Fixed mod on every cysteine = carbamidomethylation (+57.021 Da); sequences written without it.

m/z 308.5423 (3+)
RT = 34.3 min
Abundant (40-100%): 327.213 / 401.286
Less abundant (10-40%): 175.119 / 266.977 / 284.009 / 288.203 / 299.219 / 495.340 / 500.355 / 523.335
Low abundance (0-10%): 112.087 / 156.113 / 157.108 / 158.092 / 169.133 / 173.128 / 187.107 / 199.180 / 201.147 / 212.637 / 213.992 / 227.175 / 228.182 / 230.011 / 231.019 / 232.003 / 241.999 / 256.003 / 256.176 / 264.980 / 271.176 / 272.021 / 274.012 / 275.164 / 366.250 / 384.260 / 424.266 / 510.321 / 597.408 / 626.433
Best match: RVAPVLIR
Confidence in the match: 0.99
PTMs: none
Monoisotopic mass: 922.6076 Da
Precursor mass error: -2.8 ppm
Explained intensity: 76%
Bond coverage: 7 of 7
Measured neutral mass: 922.605 Da
Order not fixed by the main ion series: none
Peak labels: 175.12 (y(1)) | 288.20 (y(2)) | 401.29 (y(3)) | 201.15 (y(3) 2+) | 500.36 (y(4)) | 597.41 (y(5)) | 384.26 (y(7) 2+) | 256.18 (b(2)) | 327.21 (b(3)) | 424.27 (b(4)) | 212.64 (b(4) 2+) | 523.34 (b(5)) | 157.11 (y(1)-H2O) | 158.09 (y(1)-NH3) | 271.18 (y(2)-NH3) | 366.25 (b(7)-H2O 2+) | 228.18 (a(2)) | 299.22 (a(3)) | 495.34 (a(5)) | 199.18 (int LI-CO) | 227.18 (int LI) | 112.09 (immonium R-NH3)

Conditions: Biological source: Homo sapiens. Proteins were digested with trypsin. The fragments were produced by HCD.